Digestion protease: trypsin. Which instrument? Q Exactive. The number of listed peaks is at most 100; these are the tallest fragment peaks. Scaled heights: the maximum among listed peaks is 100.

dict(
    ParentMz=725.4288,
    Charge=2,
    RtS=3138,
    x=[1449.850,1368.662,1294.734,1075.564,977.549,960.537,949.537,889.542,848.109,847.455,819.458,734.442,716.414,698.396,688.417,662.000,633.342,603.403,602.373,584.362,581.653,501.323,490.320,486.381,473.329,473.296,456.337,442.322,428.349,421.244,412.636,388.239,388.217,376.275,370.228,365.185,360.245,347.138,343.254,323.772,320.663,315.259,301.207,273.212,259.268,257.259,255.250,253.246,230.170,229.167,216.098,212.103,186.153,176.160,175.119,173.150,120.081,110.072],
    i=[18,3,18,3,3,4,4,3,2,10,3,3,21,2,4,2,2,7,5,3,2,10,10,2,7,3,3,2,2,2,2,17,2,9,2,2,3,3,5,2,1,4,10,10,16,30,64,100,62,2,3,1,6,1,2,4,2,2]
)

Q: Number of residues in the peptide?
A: 9 residues in total.

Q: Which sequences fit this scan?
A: {"[+229.1629]-ASLTNMINK[+229.1629]": "99%"}

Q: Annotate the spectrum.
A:
| m/z | ion |
|---|---|
| 230.170 | whole tag |
| 273.212 | a1 |
| 301.207 | b1 |
| 347.138 | internal-TNM |
| 360.245 | a2 |
| 370.228 | b2-H2O |
| 376.275 | y1 |
| 388.239 | b2 |
| 473.296 | y2-NH3 |
| 473.329 | a3 |
| 490.320 | y2 |
| 501.323 | b3 |
| 584.362 | b4-H2O |
| 602.373 | b4 |
| 603.403 | y3 |
| 688.417 | a5 |
| 698.396 | b5-H2O |
| 716.414 | b5 |
| 734.442 | y4 |
| 819.458 | a6 |
| 847.455 | b6 |
| 949.537 | y6 |
| 960.537 | b7 |
| 1449.850 | p |

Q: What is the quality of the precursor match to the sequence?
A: The error is +0.3 ppm relative to the theoretical m/z of 725.4286.